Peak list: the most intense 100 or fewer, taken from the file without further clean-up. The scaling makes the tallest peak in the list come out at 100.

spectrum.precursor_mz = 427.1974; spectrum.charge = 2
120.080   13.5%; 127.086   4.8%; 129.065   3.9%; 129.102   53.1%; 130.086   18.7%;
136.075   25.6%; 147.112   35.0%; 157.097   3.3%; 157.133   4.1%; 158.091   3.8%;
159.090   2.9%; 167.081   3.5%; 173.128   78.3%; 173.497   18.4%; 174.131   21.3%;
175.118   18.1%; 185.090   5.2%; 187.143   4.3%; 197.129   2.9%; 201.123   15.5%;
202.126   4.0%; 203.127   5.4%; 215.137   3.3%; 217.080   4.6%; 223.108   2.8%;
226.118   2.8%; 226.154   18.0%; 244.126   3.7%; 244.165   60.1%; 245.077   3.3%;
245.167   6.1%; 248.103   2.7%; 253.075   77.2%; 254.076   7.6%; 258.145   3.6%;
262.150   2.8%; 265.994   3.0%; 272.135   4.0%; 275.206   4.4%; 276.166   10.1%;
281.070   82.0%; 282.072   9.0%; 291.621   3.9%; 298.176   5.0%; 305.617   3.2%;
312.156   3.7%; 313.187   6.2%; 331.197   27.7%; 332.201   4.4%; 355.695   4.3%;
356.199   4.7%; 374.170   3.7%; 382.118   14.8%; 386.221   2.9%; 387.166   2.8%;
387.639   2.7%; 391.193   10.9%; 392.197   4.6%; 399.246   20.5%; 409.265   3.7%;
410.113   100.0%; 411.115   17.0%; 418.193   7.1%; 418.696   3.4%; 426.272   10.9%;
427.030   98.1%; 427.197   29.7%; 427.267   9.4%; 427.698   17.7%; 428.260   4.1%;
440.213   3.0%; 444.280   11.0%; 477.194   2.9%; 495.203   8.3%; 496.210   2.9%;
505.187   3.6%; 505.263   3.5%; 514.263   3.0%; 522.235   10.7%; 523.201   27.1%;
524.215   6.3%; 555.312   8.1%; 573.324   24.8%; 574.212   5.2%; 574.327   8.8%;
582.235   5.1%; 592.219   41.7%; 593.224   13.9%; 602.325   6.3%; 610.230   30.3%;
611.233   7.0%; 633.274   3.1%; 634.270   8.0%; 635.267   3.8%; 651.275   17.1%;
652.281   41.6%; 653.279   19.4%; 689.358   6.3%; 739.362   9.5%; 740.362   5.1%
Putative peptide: C[Pyro-carbamidomethyl]HELSPK - 90%
Share of listed intensity explained: 66%
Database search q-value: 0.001
Protein match: Testin (Tes, P47226)
Protein positions: 169-175
Organism: Mus musculus
Neutral mass: 852.380 Da
Residues the ladder does not order: none
Identified fragments: 147.112 y1, 244.165 y2, 331.197 y3, 444.280 y4, 573.324 y5, 355.695 y6^2, 281.070 b2, 410.113 b3, 523.201 b4, 610.230 b5, 305.617 b5^2, 129.102 y1-18, 130.086 y1-17, 226.154 y2-18, 313.187 y3-18, 426.272 y4-18, 555.312 y5-18, 505.187 b4-18, 592.219 b5-18, 253.075 a2, 382.118 a3, 495.203 a4, 582.235 a5, 418.193 precursor-18^2, 427.197 precursor^2, 157.097 internal SP-28, 167.081 internal SP-18, 173.128 internal LS-28, 185.090 internal SP, 201.123 internal LS, 298.176 internal LSP, 174.131 internal LS-28 iso1, 202.126 internal LS iso1, 245.167 y2 iso1, 254.076 a2 iso1, 282.072 b2 iso1, 332.201 y3 iso1, 411.115 b3 iso1, 418.696 precursor-18^2 iso1, 427.698 precursor^2 iso1, 496.210 a4 iso1, 574.327 y5 iso1, 593.224 b5-18 iso1, 611.233 b5 iso1

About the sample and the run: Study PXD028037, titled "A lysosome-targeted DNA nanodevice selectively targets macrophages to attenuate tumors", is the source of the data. Species: Mus musculus. Protein cleavage by trypsin. The mass spectrometer used was Orbitrap Fusion Lumos, with HCD as the fragmentation method.